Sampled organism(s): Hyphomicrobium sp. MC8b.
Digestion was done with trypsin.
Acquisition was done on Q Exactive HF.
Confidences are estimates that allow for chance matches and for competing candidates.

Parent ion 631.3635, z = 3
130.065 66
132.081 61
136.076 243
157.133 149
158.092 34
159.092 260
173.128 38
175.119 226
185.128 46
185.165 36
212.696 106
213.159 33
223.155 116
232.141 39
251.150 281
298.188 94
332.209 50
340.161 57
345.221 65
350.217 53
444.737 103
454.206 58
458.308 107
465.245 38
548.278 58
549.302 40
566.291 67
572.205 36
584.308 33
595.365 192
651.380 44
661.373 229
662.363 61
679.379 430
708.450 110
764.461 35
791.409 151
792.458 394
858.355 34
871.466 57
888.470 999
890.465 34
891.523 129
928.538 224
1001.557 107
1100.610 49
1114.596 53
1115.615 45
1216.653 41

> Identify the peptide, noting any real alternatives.
#1 HLVDTLIVIPNQNLFR (99%)

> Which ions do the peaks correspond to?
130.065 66 unknown
132.081 61 unknown
136.076 243 unknown
157.133 149 unknown
158.092 34 y1-NH3+
159.092 260 unknown
173.128 38 unknown
175.119 226 y1+
185.128 46 unknown
185.165 36 LV-CO internal
212.696 106 unknown
213.159 33 LV internal
223.155 116 a2+
232.141 39 unknown
251.150 281 b2+
298.188 94 unknown
332.209 50 b3-H2O+
340.161 57 PNQ internal
345.221 65 unknown
350.217 53 b3+
444.737 103 y7++
454.206 58 PNQN internal
458.308 107 unknown
465.245 38 b4+
548.278 58 b5-H2O+
549.302 40 unknown
566.291 67 b5+
572.205 36 unknown
584.308 33 unknown
595.365 192 unknown
651.380 44 a6+
661.373 229 b6-H2O+
662.363 61 unknown
679.379 430 b6+
708.450 110 unknown
764.461 35 a7+
791.409 151 y6+
792.458 394 b7+
858.355 34 unknown
871.466 57 unknown
888.470 999 y7+
890.465 34 unknown
891.523 129 b8+
928.538 224 unknown
1001.557 107 y8+
1100.610 49 y9+
1114.596 53 unknown
1115.615 45 unknown
1216.653 41 unknown

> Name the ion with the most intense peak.
At m/z 888.470 the ion is y7+, which denotes the last 7 residues (PNQNLFR), charge 1+.

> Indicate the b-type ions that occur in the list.
b2, b3, b4, b5, b6, b7 and b8.